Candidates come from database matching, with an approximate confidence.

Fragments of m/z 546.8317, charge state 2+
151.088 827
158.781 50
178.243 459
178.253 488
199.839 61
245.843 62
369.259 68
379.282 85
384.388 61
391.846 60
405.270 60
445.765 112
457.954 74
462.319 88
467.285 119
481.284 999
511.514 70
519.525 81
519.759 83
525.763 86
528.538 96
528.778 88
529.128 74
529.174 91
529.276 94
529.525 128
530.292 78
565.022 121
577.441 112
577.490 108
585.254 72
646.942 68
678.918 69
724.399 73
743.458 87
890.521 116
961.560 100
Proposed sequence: RVLLGGFFAL
Probability: 90%
Modifications: none; Monoisotopic mass: 1091.6492 Da; Bonds covered: 4 of 9; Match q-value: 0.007; Protein match: Transmembrane protein 35B (TMEM35B, Q8NCS4); Residues: 9-18; Taxon: Homo sapiens; Measured neutral mass: 1091.649 Da; Order taken from the database: R1-L3, L4-F7
Ions assigned: 724.399 [y7], 369.259 [b3], 743.458 [b7], 890.521 [b8], 445.765 [b8 2+], 961.560 [b9], 481.284 [b9 2+]

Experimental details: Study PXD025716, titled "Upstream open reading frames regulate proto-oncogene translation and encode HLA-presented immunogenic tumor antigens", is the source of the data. Species: Homo sapiens. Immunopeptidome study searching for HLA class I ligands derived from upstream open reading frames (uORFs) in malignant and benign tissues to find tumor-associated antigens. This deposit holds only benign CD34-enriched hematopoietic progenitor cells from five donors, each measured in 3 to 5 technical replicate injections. Digestion protocol: none (no protease). Note that fragmentation was by CID.